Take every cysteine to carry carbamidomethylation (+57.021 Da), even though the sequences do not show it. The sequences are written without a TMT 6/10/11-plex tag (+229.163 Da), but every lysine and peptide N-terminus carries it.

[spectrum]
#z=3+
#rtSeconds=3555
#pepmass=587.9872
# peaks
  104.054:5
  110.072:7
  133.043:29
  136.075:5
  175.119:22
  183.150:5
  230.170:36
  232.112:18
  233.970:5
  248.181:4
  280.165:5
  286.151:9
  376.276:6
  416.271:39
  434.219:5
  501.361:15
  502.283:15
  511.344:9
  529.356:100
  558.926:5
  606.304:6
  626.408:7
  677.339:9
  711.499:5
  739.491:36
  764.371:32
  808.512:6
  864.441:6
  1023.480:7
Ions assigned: 175.12: y1 +R, 434.22: y3 +MQ, 606.30: y5 +TA, 677.34: y6 +A, 764.37: y7 +S, 1023.48: y9 +CV, 416.27: b2 +VS, 529.36: b3 +L, 626.41: b4 +P, 739.49: b5 +I, 286.15: y2-NH3, 511.34: b3-H2O, 501.36: a3, 711.50: a5, 104.05: Imm-M, 133.04: Imm-C(cam), 230.17: whole tag
Leading candidate: VSLPICVSATAMQR (prob. 99%)
Modified residues: only the fixed ones
Formula: C72[13C]4H133N20[15N]O22S2
Theoretical neutral mass: 1760.9480 Da
Precursor error: -4.7 ppm
Explained intensity: 81%
Protein: (S)-2-hydroxy-acid oxidase (hao1, A4FVH7)
Protein's organism: Danio rerio

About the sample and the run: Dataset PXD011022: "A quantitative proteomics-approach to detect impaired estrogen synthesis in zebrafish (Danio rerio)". Organism: Danio rerio. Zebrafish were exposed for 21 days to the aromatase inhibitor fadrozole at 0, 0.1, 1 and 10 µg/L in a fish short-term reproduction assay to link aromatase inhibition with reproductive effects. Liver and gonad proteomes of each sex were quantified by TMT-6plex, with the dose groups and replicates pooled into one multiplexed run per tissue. The sample: material: liver; time: 21 days exposure. Protease for the digest: trypsin. What were the spectra measured on? Q Exactive.